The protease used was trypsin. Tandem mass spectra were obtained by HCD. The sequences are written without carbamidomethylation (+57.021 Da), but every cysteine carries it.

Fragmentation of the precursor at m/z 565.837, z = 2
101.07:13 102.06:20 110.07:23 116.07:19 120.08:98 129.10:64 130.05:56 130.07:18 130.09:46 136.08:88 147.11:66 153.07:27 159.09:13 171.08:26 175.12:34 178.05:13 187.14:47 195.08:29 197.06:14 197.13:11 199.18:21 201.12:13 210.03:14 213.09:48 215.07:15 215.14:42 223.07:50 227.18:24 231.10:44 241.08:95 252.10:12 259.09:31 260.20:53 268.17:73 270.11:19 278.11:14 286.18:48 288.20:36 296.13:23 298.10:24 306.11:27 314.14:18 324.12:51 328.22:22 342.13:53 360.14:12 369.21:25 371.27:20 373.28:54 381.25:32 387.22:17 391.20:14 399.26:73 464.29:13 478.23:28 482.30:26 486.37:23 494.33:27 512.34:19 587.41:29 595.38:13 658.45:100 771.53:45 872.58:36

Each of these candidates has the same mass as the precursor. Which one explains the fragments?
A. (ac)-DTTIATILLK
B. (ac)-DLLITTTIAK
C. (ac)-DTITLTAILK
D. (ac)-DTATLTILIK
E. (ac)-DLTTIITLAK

Candidate A, (ac)-DTTIATILLK. The b and y ion matches total 10 for A, 1 for B, 6 for C, 7 for D and 2 for E.

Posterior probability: 0.99
Matched peaks: y1-H2O = 129.10 | a1 = 130.05 | y1-NH3 = 130.09 | y1 = 147.11 | a2 = 231.10 | b2-H2O = 241.08 | b2 = 259.09 | y2 = 260.20 | int(TIA-H2O) = 268.17 | int(TIA) = 286.18 | int(TIL) = 328.22 | b3-H2O = 342.13 | b3 = 360.14 | y3 = 373.28 | int(TTIA) = 387.22 | int(IATI) = 399.26 | y4 = 486.37 | y5 = 587.41 | y6 = 658.45 | y7 = 771.53 | y8 = 872.58